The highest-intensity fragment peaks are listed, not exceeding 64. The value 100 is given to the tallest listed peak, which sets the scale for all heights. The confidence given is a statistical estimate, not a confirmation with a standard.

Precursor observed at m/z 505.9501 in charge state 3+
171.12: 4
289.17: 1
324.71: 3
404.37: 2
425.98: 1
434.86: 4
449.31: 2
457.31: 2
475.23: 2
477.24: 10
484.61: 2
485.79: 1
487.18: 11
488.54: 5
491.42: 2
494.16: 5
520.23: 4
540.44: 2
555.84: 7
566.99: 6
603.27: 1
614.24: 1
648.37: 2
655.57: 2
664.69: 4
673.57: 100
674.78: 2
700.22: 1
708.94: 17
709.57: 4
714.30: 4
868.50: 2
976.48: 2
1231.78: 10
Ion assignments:
* 648.37 = y(6)
* 324.71 = y(6)²⁺
* 976.48 = y(10)
* 566.99 = y(11)²⁺ +R
* 1231.78 = y(12) +V
* 673.57 = y(13)²⁺ +N
* 449.31 = y(13)³⁺
* 708.94 = y(14)²⁺ +A
* 171.12 = b(2) +VA
* 540.44 = b(5) +NVR
* 868.50 = b(9)
* 434.86 = b(9)²⁺
Peptide: VANVRPGSSPAVYAK
Probability correct: 0.90
Could also be: n/a
Elemental formula: C67H110N20O20; Calculated mass: 1514.8205 Da; Precursor mass error: +5.2 ppm; Cleavages seen: 6 of 14; Source protein: Aciniform spidroin 1A variant 1 (AcSp1A1, A0A8X6WHC4); Taxon: Trichonephila clavipes; Precursor neutral mass: 1514.828 Da; Cleavage: one end was not made by the enzyme; Stretches of unproven order: P6-S9, P10-K15

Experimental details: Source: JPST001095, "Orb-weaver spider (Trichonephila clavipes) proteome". The origin of the sample is Trichonephila clavipes. Sample conditions: material: dragline silk. Cleavage enzyme: trypsin. Run on LTQ Orbitrap. Low-resolution MS/MS; allow 0.5 m/z on fragment masses.